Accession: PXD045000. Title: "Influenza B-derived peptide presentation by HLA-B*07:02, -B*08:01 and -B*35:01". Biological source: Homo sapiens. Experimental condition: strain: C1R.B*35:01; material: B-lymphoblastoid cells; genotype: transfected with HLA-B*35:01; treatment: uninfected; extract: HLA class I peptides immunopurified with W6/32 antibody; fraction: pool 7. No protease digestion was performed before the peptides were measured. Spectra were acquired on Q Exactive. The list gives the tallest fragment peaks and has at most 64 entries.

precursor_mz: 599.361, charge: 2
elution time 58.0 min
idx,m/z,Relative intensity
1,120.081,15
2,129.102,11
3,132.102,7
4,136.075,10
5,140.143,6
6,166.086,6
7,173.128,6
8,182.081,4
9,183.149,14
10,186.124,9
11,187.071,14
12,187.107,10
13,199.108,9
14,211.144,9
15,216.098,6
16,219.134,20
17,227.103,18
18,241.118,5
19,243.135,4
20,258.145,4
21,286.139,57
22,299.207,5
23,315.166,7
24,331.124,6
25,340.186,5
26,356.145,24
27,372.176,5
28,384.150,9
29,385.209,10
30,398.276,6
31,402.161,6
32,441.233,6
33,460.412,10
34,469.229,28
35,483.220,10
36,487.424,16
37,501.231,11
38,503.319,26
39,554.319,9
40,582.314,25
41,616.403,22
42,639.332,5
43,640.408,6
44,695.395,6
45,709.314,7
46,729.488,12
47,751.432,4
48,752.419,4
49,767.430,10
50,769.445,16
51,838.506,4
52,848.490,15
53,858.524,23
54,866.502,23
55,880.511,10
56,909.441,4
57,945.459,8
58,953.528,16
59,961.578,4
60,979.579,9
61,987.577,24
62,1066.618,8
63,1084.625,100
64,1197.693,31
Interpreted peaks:
y1 +I 132.102
y2 +S 219.134
y5 +GKV 503.319
y6 +L 616.403
y7 +I 729.488
y8 +E 858.524
y9 +E 987.577
y10 +P 1084.625
b2 +IP 211.144
b3 +E 340.186
b4 +E 469.229
b5 +I 582.314
b6 +L 695.395
b7 +G 752.419
b8 +K 880.511
b9 +V 979.579
b10 +S 1066.618
b9-18 961.578
a2 183.149
a4 441.233
a5 554.319
internal GK 186.124
internal VS 187.107
internal PE-28 199.108
internal PE 227.103
internal EI 243.135
internal LGK 299.207
internal PEE 356.145
internal EEI 372.176
internal LGKV 398.276
internal PEEILG 639.332
Call: IPEEILGKVSI, 99%
Formula: C55H96N12O17 | Monoisotopic mass: 1196.7016 Da | Bonds covered: 10 of 10 | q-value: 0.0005 | Order taken from the database: none